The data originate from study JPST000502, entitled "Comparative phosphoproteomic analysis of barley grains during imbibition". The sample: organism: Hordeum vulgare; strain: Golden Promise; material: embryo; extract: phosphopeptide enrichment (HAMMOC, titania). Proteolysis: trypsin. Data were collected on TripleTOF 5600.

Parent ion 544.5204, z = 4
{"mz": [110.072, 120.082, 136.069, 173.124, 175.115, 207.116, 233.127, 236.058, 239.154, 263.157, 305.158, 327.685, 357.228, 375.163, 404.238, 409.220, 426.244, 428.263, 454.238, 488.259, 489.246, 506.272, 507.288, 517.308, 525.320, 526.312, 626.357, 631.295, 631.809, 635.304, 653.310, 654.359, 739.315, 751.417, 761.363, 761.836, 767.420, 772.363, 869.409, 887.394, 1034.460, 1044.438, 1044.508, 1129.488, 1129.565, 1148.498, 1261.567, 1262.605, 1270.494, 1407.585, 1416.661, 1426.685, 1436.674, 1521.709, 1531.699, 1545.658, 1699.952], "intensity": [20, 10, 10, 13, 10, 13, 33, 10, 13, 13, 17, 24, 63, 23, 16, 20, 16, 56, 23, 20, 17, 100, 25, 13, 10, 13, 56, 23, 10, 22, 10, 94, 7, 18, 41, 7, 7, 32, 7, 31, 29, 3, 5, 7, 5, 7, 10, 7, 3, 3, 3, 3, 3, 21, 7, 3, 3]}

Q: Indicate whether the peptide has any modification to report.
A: No modifications to list.

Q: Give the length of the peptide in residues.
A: The peptide is 18 residues long.

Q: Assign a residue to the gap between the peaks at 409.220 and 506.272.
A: The step is 97.052; proline (P) has residue mass 97.053 and matches it.

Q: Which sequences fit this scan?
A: TVRAPEPYNLFDHEPSFR
Reliability: very strong
Alternatives: none

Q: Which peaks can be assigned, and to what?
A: 110.072 [H immonium], 120.082 [F immonium], 175.115 [y1], 263.157 [b5²⁺], 305.158 [y2-NH3], 327.685 [b6²⁺], 357.228 [b3], 375.163 [internal-PYN], 409.220 [y3], 428.263 [b4], 454.238 [internal-RAPE], 488.259 [y4-H2O], 489.246 [y4-NH3], 506.272 [y4], 525.320 [b5], 631.295 [y10²⁺], 635.304 [y5], 654.359 [b6], 751.417 [b7], 761.363 [y12²⁺], 772.363 [y6], 887.394 [y7], 1034.460 [y8], 1129.565 [y9-H2O], 1521.709 [y12]

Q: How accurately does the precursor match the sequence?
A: m/z calculated: 544.5209. Resulting error: -0.9 ppm.

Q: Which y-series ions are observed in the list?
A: y1, y3, y4, y5, y6, y7, y8, y10 and y12.